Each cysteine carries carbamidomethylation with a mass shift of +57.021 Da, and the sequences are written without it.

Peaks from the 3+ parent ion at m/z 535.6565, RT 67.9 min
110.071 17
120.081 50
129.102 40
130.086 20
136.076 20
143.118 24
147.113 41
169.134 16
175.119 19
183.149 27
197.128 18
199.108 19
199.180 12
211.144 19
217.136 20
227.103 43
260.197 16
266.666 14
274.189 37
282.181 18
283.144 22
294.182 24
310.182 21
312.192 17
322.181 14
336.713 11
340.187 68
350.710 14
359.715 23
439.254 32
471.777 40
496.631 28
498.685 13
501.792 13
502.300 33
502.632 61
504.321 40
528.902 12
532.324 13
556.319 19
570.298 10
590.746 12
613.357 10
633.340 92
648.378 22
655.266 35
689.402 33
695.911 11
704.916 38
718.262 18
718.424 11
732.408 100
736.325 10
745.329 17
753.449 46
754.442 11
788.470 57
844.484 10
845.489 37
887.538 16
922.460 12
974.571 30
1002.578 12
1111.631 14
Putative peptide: VPLALHSVVGQPFLK
Probability: 0.99
Bonds covered: 11 of 14 | Protein: Cyclin-dependent kinase 12 (Cdk12, Q14AX6) | Precursor neutral mass: 1603.948 Da
Fragment assignments:
m/z 147.113: y1
m/z 260.197: y2
m/z 504.321: y4
m/z 689.402: y6
m/z 788.470: y7
m/z 887.538: y8
m/z 974.571: y9
m/z 1111.631: y10
m/z 556.319: y10^2
m/z 648.378: y12^2
m/z 704.916: y13^2
m/z 753.449: y14^2
m/z 502.632: y14^3
m/z 197.128: b2
m/z 718.424: b7
m/z 359.715: b7^2
m/z 129.102: y1-H2O
m/z 130.086: y1-NH3
m/z 695.911: y13-H2O^2
m/z 350.710: b7-H2O^2
m/z 169.134: a2
m/z 282.181: internal PLA
m/z 532.324: internal PLALH
m/z 110.071: H immonium
m/z 120.081: F immonium

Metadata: Sample origin: Mus musculus. The sample: material: primary myoblasts; genotype: floxed control (Tnf flox); time: 2 days differentiation; extract: nuclear protein fraction. Peptides were generated by digestion with trypsin. The peptide ions were fragmented by HCD; the mass spectrometer was Orbitrap Exploris 480.